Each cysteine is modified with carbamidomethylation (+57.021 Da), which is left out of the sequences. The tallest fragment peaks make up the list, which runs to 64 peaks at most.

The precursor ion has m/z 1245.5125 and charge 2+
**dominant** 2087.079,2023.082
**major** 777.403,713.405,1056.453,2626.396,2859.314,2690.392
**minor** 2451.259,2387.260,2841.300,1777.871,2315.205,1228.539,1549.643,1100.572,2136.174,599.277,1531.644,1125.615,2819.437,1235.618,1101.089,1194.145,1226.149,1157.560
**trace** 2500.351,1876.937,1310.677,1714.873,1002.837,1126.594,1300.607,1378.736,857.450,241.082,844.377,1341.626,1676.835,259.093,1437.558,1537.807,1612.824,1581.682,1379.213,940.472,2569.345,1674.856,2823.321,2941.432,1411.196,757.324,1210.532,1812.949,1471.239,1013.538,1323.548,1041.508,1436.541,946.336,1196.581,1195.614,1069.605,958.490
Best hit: S[+79.9663]ASSYSDIEEIATPDSSAPSS[+79.9663]PK[+4.0251] (confidence 50%); or S[+79.9663]ASSYSDIEEIATPDSSAPS[+79.9663]SPK[+4.0251] (confidence 15%); or SASS[+79.9663]YSDIEEIATPDSSAPSS[+79.9663]PK[+4.0251] (confidence 5%); or SAS[+79.9663]SYSDIEEIATPDSSAPSS[+79.9663]PK[+4.0251] (confidence 5%)
Measured neutral mass: 2489.010 Da
Peak labels for the first candidate: 599.277 [y5] | 844.377 [y8 +SSA] | 1056.453 [y10 +PD] | 1228.539 [y12 +AT] | 1341.626 [y13 +I] | 1531.644 [b14] | 958.490 [y10-H3PO4] | 1210.532 [y12-H2O] | 1581.682 [y15-H2O]

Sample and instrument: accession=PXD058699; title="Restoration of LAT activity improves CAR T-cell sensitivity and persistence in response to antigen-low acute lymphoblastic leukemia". The sample analysed here came from Homo sapiens. Peptides were produced with trypsin as the protease. Tandem mass spectra were obtained on Q Exactive HF-X. Processing: isotope clusters collapsed and converted to charge 1; other peaks left as measured.